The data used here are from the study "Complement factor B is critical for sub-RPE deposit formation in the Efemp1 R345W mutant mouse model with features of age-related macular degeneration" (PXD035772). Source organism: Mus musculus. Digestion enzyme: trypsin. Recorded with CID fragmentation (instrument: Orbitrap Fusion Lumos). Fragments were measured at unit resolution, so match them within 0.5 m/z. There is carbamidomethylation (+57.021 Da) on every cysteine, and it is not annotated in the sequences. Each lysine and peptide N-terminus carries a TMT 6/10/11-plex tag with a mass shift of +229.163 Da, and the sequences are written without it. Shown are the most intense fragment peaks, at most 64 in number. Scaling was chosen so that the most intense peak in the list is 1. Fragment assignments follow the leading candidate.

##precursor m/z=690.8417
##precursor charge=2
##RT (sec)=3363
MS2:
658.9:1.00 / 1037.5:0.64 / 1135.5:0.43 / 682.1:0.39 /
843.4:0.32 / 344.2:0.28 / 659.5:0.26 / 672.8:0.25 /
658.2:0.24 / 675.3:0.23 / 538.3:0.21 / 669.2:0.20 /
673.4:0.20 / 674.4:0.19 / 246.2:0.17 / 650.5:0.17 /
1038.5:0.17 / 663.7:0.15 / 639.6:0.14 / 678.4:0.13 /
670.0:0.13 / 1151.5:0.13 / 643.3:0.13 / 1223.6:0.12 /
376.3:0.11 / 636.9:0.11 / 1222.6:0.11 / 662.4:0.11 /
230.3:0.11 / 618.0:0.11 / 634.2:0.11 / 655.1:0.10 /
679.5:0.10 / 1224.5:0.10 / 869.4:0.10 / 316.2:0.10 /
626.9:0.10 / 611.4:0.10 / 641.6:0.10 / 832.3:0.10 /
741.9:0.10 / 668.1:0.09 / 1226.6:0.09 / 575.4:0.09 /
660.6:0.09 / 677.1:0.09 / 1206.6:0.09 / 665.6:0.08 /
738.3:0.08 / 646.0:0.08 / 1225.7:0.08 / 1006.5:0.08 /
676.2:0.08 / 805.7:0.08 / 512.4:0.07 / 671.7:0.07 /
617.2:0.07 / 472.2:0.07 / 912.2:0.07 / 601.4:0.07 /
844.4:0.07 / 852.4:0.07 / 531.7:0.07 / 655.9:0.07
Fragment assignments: 246.2 y2; 316.2 a1; 344.2 b1; 512.4 b3; 538.3 y4; 643.3 b4; 682.1 parent-H2O(2+); 738.3 y6; 843.4 b6; 844.4 b6 M+1; 852.4 y7-NH3; 869.4 y7; 1006.5 b7; 1037.5 y9; 1038.5 y9 M+1; 1135.5 b8; 1206.6 b9
Putative peptide: NPAMAEYEAR (confidence 0.99)
Monoisotopic mass: 1379.6706 Da
Cleavages seen: 7 of 9
From protein: E3 ubiquitin-protein ligase XIAP (Xiap, Q60989)
Protein's organism: Mus musculus
Precursor neutral mass: 1379.669 Da